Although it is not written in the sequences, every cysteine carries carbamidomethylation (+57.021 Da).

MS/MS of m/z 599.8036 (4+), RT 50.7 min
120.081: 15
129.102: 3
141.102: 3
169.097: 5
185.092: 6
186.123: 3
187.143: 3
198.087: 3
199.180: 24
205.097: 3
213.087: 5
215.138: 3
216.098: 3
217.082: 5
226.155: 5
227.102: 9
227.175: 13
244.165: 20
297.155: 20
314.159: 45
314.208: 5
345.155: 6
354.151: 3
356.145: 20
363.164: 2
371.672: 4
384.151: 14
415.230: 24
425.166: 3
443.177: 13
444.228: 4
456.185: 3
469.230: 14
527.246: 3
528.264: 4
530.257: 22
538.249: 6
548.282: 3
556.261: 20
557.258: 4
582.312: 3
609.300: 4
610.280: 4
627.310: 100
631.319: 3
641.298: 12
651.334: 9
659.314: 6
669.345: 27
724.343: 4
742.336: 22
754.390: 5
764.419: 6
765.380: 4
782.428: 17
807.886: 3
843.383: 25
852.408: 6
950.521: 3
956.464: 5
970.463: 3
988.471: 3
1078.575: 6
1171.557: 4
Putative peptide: LISPEELPAQFGGTLTDPDGNPK (very high)
Mods: none; Precursor mass error: -2.3 ppm; Bond coverage: 14 of 22; Species: Homo sapiens; Precursor neutral mass: 2395.185 Da
Peak assignments:
imm F: 120.081
y1-H2O: 129.102
int. PA-CO: 141.102
int. PA: 169.097
int. SP: 185.092
int. TL-CO: 187.143
int. GGT-H2O: 198.087
a2: 199.180
int. FG: 205.097
int. DP: 213.087
int. TL: 215.138
int. GGT: 216.098
int. TD: 217.082
y2-H2O: 226.155
int. PE: 227.102
b2: 227.175
y2: 244.165
int. PAQ: 297.155
y6^2+: 314.159
b3: 314.208
int. PEE: 356.145
int. FGGT: 363.164
y7^2+: 371.672
int. PDGN: 384.151
y4: 415.230
int. SPEE: 443.177
int. PEEL: 469.230
y5: 530.257
y6-H2O: 609.300
y6-NH3: 610.280
y6: 627.310
b6-H2O: 651.334
b6: 669.345
y7: 742.336
b7-H2O: 764.419
b7: 782.428
y16^2+: 807.886
y8: 843.383
b9: 950.521
y9: 956.464
b10: 1078.575
y12: 1171.557

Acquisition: Source species: Homo sapiens. Cleavage enzyme: trypsin. Note that fragmentation was by HCD.